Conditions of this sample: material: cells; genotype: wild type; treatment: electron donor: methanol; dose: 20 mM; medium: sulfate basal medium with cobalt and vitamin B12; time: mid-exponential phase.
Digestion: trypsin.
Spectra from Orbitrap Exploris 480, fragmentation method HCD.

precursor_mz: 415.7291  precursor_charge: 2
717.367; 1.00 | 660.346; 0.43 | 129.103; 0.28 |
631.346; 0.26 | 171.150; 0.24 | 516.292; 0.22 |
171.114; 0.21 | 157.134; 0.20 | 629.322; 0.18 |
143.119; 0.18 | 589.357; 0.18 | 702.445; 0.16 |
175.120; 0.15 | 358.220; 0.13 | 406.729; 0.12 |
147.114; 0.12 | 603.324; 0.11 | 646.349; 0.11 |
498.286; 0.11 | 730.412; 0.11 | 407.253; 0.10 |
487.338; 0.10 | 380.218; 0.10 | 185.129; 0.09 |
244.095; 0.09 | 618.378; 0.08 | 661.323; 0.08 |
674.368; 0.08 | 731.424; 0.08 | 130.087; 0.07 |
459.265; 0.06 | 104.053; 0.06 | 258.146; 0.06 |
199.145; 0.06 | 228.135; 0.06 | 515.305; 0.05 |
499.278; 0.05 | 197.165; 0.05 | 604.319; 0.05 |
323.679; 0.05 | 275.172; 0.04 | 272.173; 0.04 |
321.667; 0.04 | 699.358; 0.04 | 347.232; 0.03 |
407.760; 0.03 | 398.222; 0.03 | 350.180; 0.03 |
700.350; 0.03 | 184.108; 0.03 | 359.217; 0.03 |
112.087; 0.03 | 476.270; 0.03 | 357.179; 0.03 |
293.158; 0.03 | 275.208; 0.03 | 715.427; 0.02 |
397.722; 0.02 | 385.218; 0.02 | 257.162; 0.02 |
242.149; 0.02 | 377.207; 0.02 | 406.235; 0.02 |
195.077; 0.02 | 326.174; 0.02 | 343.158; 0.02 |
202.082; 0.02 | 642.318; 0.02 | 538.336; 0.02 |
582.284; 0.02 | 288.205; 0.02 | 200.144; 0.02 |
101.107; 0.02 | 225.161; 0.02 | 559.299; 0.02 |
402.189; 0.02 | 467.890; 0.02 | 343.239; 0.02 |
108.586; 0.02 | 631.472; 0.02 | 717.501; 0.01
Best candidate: LGGSGGNLR
Match confidence: 0.99
Elemental formula: C33H59N13O12
Theoretical neutral mass: 829.4406 Da
Error: +3.6 ppm
Matched intensity: 40%
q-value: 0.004
Source protein: Dissimilatory-type sulfite reductase subunit alpha (dsrA, A0A4P6I528)
Protein positions: 164-172
Observed mass: 829.444 Da
What each peak is: imm(R-NH3) = 112.087; a(2) = 143.119; b(2) = 171.114; y(1) = 175.120; int. GGS = 202.082; b(3) = 228.135; y(2) = 288.205; y(6)-H2O++ = 293.158; y(8)-H2O++ = 350.180; y(3)-NH3 = 385.218; parent-H2O++ = 406.729; y(4) = 459.265; y(5) = 516.292; y(6) = 603.324; y(7) = 660.346; y(8)-H2O = 699.358; y(8) = 717.367